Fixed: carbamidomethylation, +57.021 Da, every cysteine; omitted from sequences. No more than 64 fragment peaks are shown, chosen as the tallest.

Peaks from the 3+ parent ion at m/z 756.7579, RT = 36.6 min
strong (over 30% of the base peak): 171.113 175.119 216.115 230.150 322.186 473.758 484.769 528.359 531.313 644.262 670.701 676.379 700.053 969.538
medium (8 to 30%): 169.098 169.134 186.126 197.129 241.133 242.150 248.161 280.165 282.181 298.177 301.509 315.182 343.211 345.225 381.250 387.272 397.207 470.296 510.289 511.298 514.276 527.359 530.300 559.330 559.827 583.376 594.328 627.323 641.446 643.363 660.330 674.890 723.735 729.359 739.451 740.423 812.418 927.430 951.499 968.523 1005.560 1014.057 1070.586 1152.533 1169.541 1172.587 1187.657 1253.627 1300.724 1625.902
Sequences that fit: {"VAAPPAQREPVALPIDSGRPAR": "90%"}
Calculated monoisotopic mass: 2267.2498 Da
Mass error: +0.9 ppm
Matched intensity: 39%
Cleavages seen: 9 of 21
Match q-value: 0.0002
Precursor neutral mass: 2267.252 Da
Order not fixed by the main ion series: P4-E9, P10-A12, P14-D16, S17-R19, P20-A21
Fragment assignments: y6^2 = 322.186, y19^3 = 676.379, y1 = 175.119, b2 = 171.113, y9^2 = 484.769, y20^3 = 700.053, b16 = 1625.902, internal-ALP = 282.181, y9 = 968.523, y9-NH3 = 951.499, internal-EPVA = 397.207, b3 = 242.150, y19^2 = 1014.057, b13 = 1300.724, y21^3 = 723.735, y19-NH3^2 = 1005.560, y6 = 643.363, internal-PVAL = 381.250, b12 = 1187.657, y13^2 = 674.890, b12^2 = 594.328, y3 = 343.211

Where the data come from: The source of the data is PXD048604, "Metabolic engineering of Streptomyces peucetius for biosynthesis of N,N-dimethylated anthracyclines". The origin of the sample is Streptomyces peucetius subsp. caesius. Enzyme used for proteolysis: trypsin. Mass spectrometer Q Exactive HF, fragmentation HCD.